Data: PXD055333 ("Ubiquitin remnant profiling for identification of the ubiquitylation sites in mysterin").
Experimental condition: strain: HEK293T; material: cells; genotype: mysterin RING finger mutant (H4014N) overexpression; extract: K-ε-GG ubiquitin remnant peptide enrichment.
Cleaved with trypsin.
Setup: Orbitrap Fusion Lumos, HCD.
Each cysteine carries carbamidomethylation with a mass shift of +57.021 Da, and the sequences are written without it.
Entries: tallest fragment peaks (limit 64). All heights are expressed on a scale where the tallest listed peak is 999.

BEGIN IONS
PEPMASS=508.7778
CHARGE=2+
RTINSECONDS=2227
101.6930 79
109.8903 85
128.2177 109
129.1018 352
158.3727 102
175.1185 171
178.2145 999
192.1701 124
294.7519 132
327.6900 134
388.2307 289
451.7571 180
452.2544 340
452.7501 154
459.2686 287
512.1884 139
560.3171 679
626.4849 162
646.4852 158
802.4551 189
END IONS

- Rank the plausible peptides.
  [Acetyl]-ATK[GG]TAGVGR - 0.99

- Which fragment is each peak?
  175.1185 [y1], 388.2307 [y4], 452.2544 [y8++], 459.2686 [y5], 560.3171 [y6], 802.4551 [y7]